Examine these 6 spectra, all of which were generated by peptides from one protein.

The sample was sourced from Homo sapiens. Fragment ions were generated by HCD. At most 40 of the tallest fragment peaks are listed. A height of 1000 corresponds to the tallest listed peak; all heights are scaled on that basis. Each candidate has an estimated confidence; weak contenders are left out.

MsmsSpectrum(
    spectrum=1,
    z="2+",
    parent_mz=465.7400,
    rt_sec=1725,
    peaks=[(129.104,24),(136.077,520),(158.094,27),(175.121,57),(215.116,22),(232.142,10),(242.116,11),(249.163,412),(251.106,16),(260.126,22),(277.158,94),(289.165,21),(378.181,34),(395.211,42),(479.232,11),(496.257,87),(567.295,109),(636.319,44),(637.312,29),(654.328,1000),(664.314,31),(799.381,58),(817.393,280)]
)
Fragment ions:
* 175.121 = y1 +R
* 232.142 = y2 +G
* 395.211 = y3 +Y
* 496.257 = y4 +T
* 567.295 = y5 +A
* 654.328 = y6 +S
* 817.393 = y7 +Y
* 277.158 = b2 +IY
* 158.094 = y1-NH3
* 215.116 = y2-NH3
* 378.181 = y3-NH3
* 479.232 = y4-NH3
* 636.319 = y6-H2O
* 799.381 = y7-H2O
* 249.163 = a2
* 242.116 = internal SAT-H2O
* 251.106 = internal YS
* 260.126 = internal SAT
* 136.077 = Imm-Y
Suggested sequence: IYSATYGR
Match confidence: high, 99%

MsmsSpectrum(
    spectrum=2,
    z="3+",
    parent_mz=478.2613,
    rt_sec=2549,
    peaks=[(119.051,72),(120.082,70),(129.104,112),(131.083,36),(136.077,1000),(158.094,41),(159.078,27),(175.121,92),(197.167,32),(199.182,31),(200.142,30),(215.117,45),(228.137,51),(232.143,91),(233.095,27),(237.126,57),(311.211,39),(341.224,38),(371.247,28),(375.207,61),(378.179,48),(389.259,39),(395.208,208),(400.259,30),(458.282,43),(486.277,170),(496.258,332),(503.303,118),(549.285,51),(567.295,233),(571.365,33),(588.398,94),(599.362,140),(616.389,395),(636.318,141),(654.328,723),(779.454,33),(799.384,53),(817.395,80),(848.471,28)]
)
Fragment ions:
* 175.121 = y1 +R
* 232.143 = y2 +G
* 395.208 = y3 +Y
* 496.258 = y4 +T
* 567.295 = y5 +A
* 654.328 = y6 +S
* 817.395 = y7 +Y
* 389.259 = b3 +KFL
* 503.303 = b4 +N
* 616.389 = b5 +I
* 779.454 = b6 +Y
* 158.094 = y1-NH3
* 215.117 = y2-NH3
* 378.179 = y3-NH3
* 549.285 = y5-H2O
* 636.318 = y6-H2O
* 799.384 = y7-H2O
* 371.247 = b3-H2O
* 486.277 = b4-NH3
* 599.362 = b5-NH3
* 848.471 = b7-H2O
* 588.398 = a5
* 131.083 = internal SA-CO
* 159.078 = internal SA
* 200.142 = internal LN-CO
* 228.137 = internal LN
* 341.224 = internal LNI
* 375.207 = internal FLN
* 120.082 = Imm-F
* 136.077 = Imm-Y
Suggested sequence: KFLNIYSATYGR
Match confidence: high, 99%

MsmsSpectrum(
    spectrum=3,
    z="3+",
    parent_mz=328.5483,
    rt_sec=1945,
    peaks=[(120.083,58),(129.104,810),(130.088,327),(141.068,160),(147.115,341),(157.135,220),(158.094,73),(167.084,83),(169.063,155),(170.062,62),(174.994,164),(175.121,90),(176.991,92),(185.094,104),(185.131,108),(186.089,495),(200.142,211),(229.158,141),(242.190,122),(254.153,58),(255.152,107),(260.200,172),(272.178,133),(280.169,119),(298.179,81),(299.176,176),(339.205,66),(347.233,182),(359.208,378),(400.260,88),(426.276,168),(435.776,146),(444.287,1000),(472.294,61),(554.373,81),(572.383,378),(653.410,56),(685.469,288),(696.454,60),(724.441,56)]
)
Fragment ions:
* 147.115 = y1 +K
* 260.200 = y2 +L
* 347.233 = y3 +S
* 444.287 = y4 +P
* 572.383 = y5 +K
* 685.469 = y6 +L
* 400.260 = y7++ +N
* 435.776 = y8++ +A
* 185.131 = b2 +IA
* 299.176 = b3 +N
* 724.441 = b7
* 129.104 = y1-H2O
* 130.088 = y1-NH3
* 242.190 = y2-H2O
* 426.276 = y4-H2O
* 554.373 = y5-H2O
* 157.135 = a2
* 158.094 = internal AN-CO
* 167.084 = internal PS-H2O
* 185.094 = internal PS
* 186.089 = internal AN
* 280.169 = internal PSL-H2O
* 298.179 = internal PSL
Suggested sequence: IANLKPSLK
Match confidence: high, 99%

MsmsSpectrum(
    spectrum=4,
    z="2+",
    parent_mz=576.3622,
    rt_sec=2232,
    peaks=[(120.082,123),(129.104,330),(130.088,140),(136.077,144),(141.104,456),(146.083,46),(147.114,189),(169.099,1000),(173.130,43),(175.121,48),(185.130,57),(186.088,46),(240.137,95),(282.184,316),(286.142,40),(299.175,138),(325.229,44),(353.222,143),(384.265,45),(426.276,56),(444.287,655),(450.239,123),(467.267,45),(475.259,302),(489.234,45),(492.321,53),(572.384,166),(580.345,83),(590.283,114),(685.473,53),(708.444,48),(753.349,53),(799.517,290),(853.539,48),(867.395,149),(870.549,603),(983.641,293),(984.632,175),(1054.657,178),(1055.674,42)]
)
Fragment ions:
* 147.114 = y1 +K
* 444.287 = y4 +PSL
* 572.384 = y5 +K
* 685.473 = y6 +L
* 799.517 = y7 +N
* 870.549 = y8 +A
* 983.641 = y9 +I
* 492.321 = y9++
* 169.099 = b2 +PA
* 282.184 = b3 +I
* 353.222 = b4 +A
* 467.267 = b5 +N
* 580.345 = b6 +L
* 708.444 = b7 +K
* 129.104 = y1-H2O
* 130.088 = y1-NH3
* 426.276 = y4-H2O
* 450.239 = b5-NH3
* 141.104 = a2
* 325.229 = a4
* 185.130 = internal AI
* 186.088 = internal AN
* 299.175 = internal IAN
Suggested sequence: PAIANLKPSLK
Match confidence: high, 99%

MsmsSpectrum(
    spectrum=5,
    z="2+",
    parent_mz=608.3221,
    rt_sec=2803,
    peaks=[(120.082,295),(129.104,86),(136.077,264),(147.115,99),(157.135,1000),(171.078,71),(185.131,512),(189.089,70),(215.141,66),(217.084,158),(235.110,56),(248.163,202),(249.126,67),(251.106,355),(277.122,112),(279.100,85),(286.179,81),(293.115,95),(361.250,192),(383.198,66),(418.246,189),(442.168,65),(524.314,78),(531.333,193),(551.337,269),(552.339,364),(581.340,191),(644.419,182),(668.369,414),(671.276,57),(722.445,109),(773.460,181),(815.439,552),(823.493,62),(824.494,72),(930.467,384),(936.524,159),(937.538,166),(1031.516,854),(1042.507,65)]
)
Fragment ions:
* 147.115 = y1 +K
* 248.163 = y2 +T
* 361.250 = y3 +L
* 524.314 = y4 +Y
* 581.340 = y5 +G
* 668.369 = y6 +S
* 815.439 = y7 +F
* 930.467 = y8 +D
* 1031.516 = y9 +T
* 185.131 = b2 +AL
* 286.179 = b3 +T
* 129.104 = y1-H2O
* 383.198 = b4-H2O
* 157.135 = a2
* 189.089 = internal TD-CO
* 215.141 = internal LT
* 217.084 = internal TD
* 235.110 = internal FS
* 120.082 = Imm-F
* 136.077 = Imm-Y
Suggested sequence: ALTDFSGYLTK
Match confidence: high, 99%

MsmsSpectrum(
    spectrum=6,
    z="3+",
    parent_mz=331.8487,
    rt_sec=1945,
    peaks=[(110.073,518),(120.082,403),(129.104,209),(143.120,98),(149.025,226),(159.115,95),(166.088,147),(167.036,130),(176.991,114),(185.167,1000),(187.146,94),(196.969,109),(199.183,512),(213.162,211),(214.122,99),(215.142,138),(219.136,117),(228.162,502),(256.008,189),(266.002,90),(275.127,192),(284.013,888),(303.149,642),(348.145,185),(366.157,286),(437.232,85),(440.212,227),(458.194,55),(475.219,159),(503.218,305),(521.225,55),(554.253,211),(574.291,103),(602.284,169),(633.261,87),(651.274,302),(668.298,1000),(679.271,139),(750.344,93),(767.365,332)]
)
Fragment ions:
* 166.088 = y1 +F
* 303.149 = y2 +H
* 440.212 = y3 +H
* 554.253 = y4 +N
* 668.298 = y5 +N
* 767.365 = y6 +V
* 651.274 = y5-NH3
* 750.344 = y6-NH3
* 199.183 = a2
* 185.167 = internal IV-CO
* 213.162 = internal IV
* 214.122 = internal VN
* 275.127 = internal HH
* 366.157 = internal NNH
* 503.218 = internal NNHH
* 110.073 = Imm-H
* 120.082 = Imm-F
Suggested sequence: IIVNNHHF
Match confidence: high, 99%

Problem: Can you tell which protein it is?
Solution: Protein eva-1 homolog C (EVA1C, P58658).

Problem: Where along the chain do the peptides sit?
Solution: ALTDFSGYLTK (48-58), KFLNIYSATYGR (182-193), IYSATYGR (186-193), IIVNNHHF (234-241), PAIANLKPSLK (270-280), IANLKPSLK (272-280).

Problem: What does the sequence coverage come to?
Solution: 10% (42 of 441 residues).